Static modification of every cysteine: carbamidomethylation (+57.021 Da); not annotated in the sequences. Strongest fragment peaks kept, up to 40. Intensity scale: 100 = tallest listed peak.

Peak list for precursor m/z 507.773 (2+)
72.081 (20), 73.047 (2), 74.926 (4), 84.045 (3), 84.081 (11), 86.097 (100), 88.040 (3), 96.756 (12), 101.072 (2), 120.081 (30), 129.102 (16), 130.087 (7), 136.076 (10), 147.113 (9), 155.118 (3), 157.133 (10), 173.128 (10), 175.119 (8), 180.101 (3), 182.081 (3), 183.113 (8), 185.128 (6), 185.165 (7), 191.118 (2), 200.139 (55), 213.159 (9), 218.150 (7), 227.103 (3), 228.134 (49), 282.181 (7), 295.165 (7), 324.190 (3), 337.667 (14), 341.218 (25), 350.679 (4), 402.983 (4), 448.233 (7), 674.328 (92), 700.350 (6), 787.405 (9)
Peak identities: 84.05 (E-H2O immonium) | 86.10 (L/I immonium) | 175.12 (y1) | 200.14 (a2) | 227.10 (PE internal) | 228.13 (b2) | 324.19 (b3-NH3) | 337.67 (y5 2+) | 341.22 (b3) | 448.23 (y3) | 674.33 (y5) | 787.41 (y6)
Assignment: NLIPEICR [90%]
PTMs: only the fixed ones
Calculated mass: 1013.5328 Da
Cleavages seen: 4 of 7
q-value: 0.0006
Order taken from the database: N1-L2, P4-E5, I6-C7

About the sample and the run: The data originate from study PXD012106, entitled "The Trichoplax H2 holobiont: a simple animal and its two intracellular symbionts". The sample comes from Trichoplax sp. H2. Sample conditions: material: whole animals. Proteins were digested with trypsin. Precursors were fragmented using HCD; instrument: Q Exactive.